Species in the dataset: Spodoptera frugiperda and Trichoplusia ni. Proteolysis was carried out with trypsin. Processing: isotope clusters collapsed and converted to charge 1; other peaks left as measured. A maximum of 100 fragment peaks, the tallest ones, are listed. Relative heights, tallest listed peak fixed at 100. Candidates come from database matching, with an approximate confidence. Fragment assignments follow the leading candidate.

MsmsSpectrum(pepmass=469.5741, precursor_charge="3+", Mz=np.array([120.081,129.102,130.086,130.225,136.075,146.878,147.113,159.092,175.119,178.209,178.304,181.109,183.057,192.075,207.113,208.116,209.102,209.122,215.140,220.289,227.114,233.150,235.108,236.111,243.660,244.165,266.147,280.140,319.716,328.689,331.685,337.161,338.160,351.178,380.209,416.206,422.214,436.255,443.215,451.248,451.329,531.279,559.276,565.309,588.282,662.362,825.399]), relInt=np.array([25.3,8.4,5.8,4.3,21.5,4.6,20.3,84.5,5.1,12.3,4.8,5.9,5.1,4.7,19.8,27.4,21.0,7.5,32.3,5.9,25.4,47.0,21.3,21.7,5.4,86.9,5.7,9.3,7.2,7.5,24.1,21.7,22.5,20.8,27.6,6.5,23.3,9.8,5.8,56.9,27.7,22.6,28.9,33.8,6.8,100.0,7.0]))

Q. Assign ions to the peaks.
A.
y6: 662.362
Imm-W: 159.092
y5: 565.309
b6: 559.276
y2: 227.114
y6²⁺: 331.685
b5: 422.214
a6: 531.279
y3-H2O: 337.161
b2: 209.102
b4: 351.178
int PPLQ: 436.255
b3: 280.140
y7-NH3²⁺: 416.206
a2: 181.109

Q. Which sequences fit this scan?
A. AHAAAHWPPLQHA (99%)

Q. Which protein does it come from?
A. RING-type E3 ubiquitin transferase (LOC113492038, A0A7E5VA05, Trichoplusia ni), residues 808 to 820.

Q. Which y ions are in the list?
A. y2, y5 and y6.

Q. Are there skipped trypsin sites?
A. None.